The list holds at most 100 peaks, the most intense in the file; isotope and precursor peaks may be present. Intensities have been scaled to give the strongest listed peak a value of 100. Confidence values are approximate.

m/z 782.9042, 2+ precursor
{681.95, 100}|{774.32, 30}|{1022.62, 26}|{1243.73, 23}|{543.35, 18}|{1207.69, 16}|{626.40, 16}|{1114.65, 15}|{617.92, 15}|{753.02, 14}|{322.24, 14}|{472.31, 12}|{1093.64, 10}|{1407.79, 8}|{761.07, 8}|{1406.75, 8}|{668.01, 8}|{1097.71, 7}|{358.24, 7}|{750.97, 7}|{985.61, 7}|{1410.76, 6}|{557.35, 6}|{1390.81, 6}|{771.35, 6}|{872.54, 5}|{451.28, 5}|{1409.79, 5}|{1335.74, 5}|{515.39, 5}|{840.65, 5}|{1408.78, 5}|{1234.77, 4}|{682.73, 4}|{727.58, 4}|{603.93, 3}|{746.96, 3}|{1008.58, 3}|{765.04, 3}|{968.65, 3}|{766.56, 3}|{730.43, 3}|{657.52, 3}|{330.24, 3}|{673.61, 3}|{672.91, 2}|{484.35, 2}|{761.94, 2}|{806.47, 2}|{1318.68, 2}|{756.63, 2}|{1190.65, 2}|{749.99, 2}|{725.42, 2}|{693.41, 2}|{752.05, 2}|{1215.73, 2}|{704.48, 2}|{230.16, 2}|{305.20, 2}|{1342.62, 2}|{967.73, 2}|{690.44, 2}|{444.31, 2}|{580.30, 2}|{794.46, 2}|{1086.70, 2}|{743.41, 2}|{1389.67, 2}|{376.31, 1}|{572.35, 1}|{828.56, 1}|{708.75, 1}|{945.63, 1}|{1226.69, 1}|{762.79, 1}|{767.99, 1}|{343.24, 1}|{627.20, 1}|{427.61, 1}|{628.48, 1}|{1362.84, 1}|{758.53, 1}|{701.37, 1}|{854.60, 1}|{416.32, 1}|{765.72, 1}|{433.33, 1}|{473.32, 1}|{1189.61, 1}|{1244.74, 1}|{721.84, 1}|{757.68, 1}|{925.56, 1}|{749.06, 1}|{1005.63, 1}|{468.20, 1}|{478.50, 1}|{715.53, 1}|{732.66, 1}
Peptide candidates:
* (+229.16)-QNAPMTLEEFR 99%
PTMs: a TMT 6/10/11-plex tag on the N-terminus; Chemical formula: C65[13C]4H110N17[15N]O21S; Precursor mass error: +1.3 ppm; Explained intensity: 35%; Source protein: Golgi-specific brefeldin A-resistance guanine nucleotide exchange factor 1 (GBF1, Q92538); Measured neutral mass: 1563.794 Da; Order taken from the database: P4-M5
Peak assignments:
mz,ion
322.24,y2
451.28,y3
693.41,y5
1022.62,y8
1093.64,y9
1207.69,y10
358.24,b1
472.31,b2
543.35,b3
771.35,b5
872.54,b6
985.61,b7
1114.65,b8
1243.73,b9
1390.81,b10
1190.65,y10-NH3
968.65,b7-NH3
1097.71,b8-NH3
330.24,a1
515.39,a3
473.32,b2 iso1
1244.74,b9 iso1

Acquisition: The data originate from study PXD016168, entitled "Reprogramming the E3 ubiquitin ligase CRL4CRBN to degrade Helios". The origin of the sample is Homo sapiens. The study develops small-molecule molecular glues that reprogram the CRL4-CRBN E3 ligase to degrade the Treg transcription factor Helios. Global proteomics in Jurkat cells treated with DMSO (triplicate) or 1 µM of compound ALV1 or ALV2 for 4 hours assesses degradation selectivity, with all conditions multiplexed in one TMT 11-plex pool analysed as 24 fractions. Protease for the digest: trypsin. Data were collected with CID fragmentation on Orbitrap Fusion Lumos. Fragment m/z values are accurate only to about 0.5.